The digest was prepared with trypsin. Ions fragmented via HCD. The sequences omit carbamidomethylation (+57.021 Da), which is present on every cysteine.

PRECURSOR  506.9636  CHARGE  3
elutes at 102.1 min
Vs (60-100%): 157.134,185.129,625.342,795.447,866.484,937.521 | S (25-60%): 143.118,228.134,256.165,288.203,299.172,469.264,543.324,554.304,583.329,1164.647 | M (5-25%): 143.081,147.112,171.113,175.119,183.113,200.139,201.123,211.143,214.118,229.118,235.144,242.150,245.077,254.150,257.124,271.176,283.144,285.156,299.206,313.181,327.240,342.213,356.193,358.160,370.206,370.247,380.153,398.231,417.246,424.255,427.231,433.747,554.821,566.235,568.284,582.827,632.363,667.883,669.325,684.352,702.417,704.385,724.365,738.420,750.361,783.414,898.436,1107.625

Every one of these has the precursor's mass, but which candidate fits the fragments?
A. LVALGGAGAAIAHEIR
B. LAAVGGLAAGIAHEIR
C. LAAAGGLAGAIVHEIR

Candidate B. How many b and y ions match? 9 for A, 19 for B and 8 for C.

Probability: 99%
Peaks accounted for: internal AA = 143.081 | internal AV-CO = 143.118 | a(2) = 157.134 | internal AV = 171.113 | y(1) = 175.119 | b(2) = 185.129 | internal VGG = 214.118 | internal AVG = 228.134 | internal AAV = 242.150 | b(3) = 256.165 | y(2)-NH3 = 271.176 | internal AVGG = 285.156 | y(2) = 288.203 | internal AAVG = 299.172 | y(7)(2+) = 398.231 | y(3) = 417.246 | y(8)(2+) = 433.747 | y(9)(2+) = 469.264 | y(4) = 554.304 | y(12)(2+) = 582.827 | y(12)(2+) iso1 = 583.329 | y(5) = 625.342 | y(13)(2+) = 632.363 | y(14)(2+) = 667.883 | y(6) = 738.420 | y(7) = 795.447 | y(8) = 866.484 | y(9) = 937.521 | y(11) = 1107.625 | y(12) = 1164.647